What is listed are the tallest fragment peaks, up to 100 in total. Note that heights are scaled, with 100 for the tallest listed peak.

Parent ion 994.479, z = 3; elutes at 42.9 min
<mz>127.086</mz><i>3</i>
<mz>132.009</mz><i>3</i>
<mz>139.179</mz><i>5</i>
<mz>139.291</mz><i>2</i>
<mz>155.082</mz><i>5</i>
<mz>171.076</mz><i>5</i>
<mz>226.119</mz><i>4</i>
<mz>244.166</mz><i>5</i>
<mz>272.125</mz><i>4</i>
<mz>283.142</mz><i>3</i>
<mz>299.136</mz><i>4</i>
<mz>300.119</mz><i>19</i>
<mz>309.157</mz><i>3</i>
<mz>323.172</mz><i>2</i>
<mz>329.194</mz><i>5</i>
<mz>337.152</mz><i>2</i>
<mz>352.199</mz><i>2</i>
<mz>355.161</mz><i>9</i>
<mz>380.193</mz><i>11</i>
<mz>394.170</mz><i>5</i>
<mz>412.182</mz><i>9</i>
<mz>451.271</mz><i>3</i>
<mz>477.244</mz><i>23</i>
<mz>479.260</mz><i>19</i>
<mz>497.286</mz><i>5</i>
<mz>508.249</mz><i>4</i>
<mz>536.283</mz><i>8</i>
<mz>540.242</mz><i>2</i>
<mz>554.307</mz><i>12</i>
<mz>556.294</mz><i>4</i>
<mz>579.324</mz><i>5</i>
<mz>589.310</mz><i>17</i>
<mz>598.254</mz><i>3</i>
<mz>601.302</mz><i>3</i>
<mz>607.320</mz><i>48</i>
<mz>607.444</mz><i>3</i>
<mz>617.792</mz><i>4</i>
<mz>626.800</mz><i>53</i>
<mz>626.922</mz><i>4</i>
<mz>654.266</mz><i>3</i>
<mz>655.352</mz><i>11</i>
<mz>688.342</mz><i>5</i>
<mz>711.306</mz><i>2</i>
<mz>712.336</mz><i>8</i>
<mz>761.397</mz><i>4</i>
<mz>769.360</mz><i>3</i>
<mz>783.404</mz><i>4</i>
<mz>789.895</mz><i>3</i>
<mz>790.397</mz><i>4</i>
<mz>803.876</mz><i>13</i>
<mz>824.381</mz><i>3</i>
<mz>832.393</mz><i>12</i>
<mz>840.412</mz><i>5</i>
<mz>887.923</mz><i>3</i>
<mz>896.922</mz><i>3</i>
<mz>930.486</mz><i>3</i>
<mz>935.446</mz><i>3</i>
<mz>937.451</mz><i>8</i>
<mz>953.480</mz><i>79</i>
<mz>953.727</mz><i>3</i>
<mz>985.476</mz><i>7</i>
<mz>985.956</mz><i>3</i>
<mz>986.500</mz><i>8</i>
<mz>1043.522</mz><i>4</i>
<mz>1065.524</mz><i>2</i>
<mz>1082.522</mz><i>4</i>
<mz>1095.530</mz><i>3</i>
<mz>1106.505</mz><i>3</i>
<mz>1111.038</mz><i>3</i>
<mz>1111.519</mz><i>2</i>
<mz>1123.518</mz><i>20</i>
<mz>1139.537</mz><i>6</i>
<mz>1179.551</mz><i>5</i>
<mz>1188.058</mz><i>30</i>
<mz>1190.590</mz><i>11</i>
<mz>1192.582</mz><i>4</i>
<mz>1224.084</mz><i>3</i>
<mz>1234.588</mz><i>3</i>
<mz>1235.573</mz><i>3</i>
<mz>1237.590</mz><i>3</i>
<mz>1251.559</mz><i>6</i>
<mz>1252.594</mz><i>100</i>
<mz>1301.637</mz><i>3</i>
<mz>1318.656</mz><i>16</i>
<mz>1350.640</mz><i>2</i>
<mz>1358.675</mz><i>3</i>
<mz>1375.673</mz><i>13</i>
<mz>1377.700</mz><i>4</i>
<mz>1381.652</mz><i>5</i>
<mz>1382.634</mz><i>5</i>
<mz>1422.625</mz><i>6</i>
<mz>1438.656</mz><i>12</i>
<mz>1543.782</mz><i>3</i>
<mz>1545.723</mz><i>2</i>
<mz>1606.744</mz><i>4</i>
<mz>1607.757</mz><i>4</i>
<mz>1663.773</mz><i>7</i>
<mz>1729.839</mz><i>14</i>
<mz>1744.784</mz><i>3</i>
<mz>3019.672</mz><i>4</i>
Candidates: {"GPPGAVGAPGPQGFQGPAGEP(+15.99)GEP(+15.99)GQTGPAGPR": "75%"}
Precursor neutral mass: 2980.415 Da
Peak assignments: 329.194 y3 +GPR; 497.286 y5 +PA; 554.307 y6 +G; 655.352 y7 +T; 783.404 y8 +Q; 953.480 y10 +P(+15.99)G; 477.244 y10++; 1082.522 y11 +E; 1139.537 y12 +G; 1252.594 y13 +P(+15.99); 626.800 y13++; 1381.652 y14 +E; 1438.656 y15 +G; 1606.744 y17 +PA; 803.876 y17++; 1663.773 y18 +G; 832.393 y18++; 1188.058 y25++; 1301.637 y28++ +VGA; 155.082 b2 +GP; 309.157 b4 +PG; 380.193 b5 +A; 479.260 b6 +V; 536.283 b7 +G; 607.320 b8 +A; 761.397 b10 +PG; 986.500 b12 +PQ; 1043.522 b13 +G; 1190.590 b14 +F; 1318.656 b15 +Q; 1375.673 b16 +G; 1543.782 b18 +PA; 1729.839 b20 +GE; 1234.588 y13-H2O; 1235.573 y13-NH3; 617.792 y13-H2O++; 1179.551 y25-NH3++; 589.310 b8-H2O; 127.086 a2; 352.199 a5; 579.324 a8; 171.076 int(P(+15.99)G); 226.119 int(PQ); 283.142 int(GPQ); 299.136 int(P(+15.99)GQ); 300.119 int(GEP(+15.99)); 323.172 int(PPGA); 355.161 int(PAGE); 1607.757 y17 iso1

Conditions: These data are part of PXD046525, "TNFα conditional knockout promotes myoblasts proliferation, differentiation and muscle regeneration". The sample was taken from Mus musculus. Conditions of this sample: material: primary myoblasts; genotype: floxed control (Tnf flox); time: 2 days differentiation; extract: nuclear protein fraction. Digestion was done with trypsin. MS2 spectra: HCD, acquired on Orbitrap Exploris 480.